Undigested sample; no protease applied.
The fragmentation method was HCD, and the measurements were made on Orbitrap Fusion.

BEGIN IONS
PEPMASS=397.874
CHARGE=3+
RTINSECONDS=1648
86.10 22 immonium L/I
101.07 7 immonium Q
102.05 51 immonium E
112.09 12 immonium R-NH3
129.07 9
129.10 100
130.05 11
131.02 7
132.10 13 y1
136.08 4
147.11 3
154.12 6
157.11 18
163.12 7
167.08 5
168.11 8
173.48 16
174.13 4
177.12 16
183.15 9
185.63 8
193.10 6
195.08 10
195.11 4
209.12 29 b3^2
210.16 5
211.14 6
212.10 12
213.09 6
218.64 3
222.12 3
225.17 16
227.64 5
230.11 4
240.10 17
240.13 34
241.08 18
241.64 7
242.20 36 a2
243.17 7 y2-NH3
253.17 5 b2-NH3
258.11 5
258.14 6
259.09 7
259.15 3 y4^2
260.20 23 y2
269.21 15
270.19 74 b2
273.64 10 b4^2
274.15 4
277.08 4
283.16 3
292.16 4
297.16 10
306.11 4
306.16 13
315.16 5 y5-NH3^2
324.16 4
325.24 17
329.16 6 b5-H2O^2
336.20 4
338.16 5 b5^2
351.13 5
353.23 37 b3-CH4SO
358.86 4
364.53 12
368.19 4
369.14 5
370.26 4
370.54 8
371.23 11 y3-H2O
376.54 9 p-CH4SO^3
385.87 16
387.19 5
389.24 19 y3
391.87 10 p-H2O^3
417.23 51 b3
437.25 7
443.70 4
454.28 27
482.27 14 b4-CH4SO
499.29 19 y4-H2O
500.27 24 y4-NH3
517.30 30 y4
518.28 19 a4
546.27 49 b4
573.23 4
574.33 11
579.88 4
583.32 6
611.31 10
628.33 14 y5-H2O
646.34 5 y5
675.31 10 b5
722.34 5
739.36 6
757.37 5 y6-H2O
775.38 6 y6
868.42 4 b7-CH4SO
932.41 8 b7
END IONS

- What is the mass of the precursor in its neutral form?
  Subtract 1.00728 from the m/z and multiply the result by 3: 1190.600 Da.

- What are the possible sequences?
  RLM[Oxidation]EEQEKL
ID confidence: very high, 99%

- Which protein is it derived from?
  Centrosomal P4.1-associated protein (CPAP, Q9HC77), residues 170 to 178.

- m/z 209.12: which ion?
  For m/z 209.12, the assignment is b3^2: the first 3 residues (RLM), charge 2+.